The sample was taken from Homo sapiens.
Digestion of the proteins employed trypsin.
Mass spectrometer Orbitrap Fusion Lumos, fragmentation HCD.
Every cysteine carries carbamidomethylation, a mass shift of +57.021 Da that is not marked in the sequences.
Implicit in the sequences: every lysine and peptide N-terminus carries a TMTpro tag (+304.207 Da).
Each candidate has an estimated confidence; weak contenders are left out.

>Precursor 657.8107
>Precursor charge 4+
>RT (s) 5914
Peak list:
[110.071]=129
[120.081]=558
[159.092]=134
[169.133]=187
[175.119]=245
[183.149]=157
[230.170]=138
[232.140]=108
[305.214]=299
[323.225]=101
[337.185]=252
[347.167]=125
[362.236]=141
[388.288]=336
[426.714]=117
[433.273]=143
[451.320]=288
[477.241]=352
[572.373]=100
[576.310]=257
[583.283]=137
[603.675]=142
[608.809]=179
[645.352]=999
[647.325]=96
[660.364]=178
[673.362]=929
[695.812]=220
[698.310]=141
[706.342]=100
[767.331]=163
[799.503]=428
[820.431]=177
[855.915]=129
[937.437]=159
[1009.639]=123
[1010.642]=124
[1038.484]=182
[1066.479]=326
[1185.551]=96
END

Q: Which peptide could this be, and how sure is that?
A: GAPDPRVDDDS(ph)LGEFPVTNSR, probability 99%

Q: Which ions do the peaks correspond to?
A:
120.081 → F immonium
175.119 → y(1)
305.214 → cleaved tag
337.185 → y(6)(2+)
362.236 → b(1)
433.273 → b(2)
477.241 → y(4)
576.310 → y(5)
583.283 → internal-PRVDD
645.352 → b(4)
673.362 → y(6)
698.310 → internal-PRVDDD
706.342 → b(11)-H3PO4(2+)
820.431 → y(7)
855.915 → b(14)-H3PO4(2+)

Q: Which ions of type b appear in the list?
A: b1, b2 and b4.

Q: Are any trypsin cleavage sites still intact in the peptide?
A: Total missed: 1 (after R6).

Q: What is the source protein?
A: Zinc finger protein ubi-d4 (DPF2, Q92785), residues 132 to 152.